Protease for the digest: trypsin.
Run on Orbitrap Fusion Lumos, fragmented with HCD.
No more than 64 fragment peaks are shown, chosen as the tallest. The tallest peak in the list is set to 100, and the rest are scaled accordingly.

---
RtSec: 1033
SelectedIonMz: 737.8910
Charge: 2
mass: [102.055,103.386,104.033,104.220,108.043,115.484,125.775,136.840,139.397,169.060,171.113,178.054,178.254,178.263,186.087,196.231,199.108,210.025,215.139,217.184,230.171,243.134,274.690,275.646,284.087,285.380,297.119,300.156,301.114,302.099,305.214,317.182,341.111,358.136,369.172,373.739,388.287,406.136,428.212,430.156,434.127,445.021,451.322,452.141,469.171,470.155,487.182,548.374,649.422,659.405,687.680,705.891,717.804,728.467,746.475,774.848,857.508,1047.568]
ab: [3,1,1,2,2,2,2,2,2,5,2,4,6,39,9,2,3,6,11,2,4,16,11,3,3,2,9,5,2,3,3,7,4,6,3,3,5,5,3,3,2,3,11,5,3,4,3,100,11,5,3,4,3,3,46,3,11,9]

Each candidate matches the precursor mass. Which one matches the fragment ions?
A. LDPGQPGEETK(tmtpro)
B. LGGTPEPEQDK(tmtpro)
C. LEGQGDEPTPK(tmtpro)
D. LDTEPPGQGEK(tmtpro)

C: LEGQGDEPTPK(tmtpro). Tally of matched b and y ions: 1 for A, 2 for B, 8 for C and 1 for D.

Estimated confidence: confident
Fragment ions: 102.055 imm. E, 171.113 PT-CO internal, 186.087 GQ internal, 199.108 PT internal, 215.139 a2, 243.134 b2, 284.087 GDE-H2O internal, 300.156 b3, 301.114 QGD internal, 302.099 GDE internal, 305.214 whole tag, 358.136 GQGD internal, 428.212 b4, 430.156 QGDE internal, 451.322 y1, 548.374 y2, 649.422 y3, 728.467 y4-H2O, 746.475 y4, 857.508 y5-H2O, 1047.568 y7